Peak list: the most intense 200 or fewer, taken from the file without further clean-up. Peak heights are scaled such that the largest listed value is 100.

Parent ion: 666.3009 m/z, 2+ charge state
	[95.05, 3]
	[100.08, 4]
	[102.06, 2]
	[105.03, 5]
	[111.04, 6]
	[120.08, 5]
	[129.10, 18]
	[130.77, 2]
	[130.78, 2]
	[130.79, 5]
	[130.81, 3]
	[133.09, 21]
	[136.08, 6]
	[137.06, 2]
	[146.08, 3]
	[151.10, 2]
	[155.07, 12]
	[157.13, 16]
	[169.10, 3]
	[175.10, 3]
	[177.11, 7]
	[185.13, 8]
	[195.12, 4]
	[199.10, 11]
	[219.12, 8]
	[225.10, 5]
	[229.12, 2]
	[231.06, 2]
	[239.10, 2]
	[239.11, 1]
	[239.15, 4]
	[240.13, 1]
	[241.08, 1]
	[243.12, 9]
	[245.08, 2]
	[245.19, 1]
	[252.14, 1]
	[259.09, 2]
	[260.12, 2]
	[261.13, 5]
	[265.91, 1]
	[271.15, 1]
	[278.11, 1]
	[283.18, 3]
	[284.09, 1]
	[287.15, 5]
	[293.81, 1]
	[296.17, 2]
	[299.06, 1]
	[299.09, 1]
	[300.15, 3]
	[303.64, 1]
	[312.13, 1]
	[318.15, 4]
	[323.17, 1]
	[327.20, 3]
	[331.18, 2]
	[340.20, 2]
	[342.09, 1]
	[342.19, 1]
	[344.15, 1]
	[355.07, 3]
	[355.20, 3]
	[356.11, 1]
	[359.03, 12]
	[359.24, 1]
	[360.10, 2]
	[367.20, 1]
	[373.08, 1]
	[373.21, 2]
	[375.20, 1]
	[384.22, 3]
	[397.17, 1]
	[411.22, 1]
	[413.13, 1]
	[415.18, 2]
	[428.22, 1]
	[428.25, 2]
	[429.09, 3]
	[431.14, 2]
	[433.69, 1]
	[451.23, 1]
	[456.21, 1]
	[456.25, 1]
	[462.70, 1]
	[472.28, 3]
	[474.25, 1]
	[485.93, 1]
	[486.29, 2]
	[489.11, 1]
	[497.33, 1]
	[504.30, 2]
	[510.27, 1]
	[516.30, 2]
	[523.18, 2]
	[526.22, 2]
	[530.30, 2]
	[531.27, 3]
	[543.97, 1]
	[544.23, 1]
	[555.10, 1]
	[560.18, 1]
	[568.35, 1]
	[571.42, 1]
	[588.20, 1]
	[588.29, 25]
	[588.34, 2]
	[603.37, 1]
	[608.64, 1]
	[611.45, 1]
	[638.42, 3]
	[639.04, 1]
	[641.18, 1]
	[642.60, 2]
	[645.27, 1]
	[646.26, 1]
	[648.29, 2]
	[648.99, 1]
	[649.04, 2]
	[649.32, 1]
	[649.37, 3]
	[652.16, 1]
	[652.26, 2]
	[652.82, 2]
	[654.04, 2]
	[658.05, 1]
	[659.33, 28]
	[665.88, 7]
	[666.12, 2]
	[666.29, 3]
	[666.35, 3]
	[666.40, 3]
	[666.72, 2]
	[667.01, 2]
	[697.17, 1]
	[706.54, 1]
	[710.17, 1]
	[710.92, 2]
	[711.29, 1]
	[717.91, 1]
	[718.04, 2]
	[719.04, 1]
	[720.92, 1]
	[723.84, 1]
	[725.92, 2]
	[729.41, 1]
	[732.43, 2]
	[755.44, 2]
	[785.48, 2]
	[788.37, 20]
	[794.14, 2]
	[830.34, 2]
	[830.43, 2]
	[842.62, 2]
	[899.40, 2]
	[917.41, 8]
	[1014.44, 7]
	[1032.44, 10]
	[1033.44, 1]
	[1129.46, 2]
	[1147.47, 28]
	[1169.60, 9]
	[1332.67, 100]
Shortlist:
  ALDDEEAGGRPAM, 99%
Calculated mass: 1330.5823 Da | Protein match: Heterogeneous nuclear ribonucleoprotein U (HNRNPU, Q00839) | Protein positions: 41-53 | Order not fixed by the main ion series: A1-L2, P11-M13
Fragment matches: 102.06 = imm(E), 157.13 = a2, 185.13 = b2, 271.15 = internal GGR, 300.15 = b3, 318.15 = y3, 342.09 = internal DDE-H2O, 342.19 = internal AGGR, 344.15 = internal LDD, 360.10 = internal DDE, 397.17 = b4-H2O, 415.18 = b4, 474.25 = y4, 526.22 = b5-H2O, 531.27 = y5, 544.23 = b5, 588.29 = y6, 659.33 = y7, 666.29 = p²⁺, 788.37 = y8, 899.40 = y9-H2O, 917.41 = y9, 1014.44 = b10, 1032.44 = y10, 1033.44 = y10 M+1, 1129.46 = y11-H2O, 1147.47 = y11

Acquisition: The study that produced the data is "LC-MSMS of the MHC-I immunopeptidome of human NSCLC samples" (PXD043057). Biological source: Homo sapiens. Sample conditions: material: lung tumor tissue; clinical group: non-small cell lung carcinoma; extract: MHC class I immunoprecipitation (W6/32), eluted peptides. Peptides analyzed as is, no protease digest. The mass spectrometer used for acquisition was orbitrap.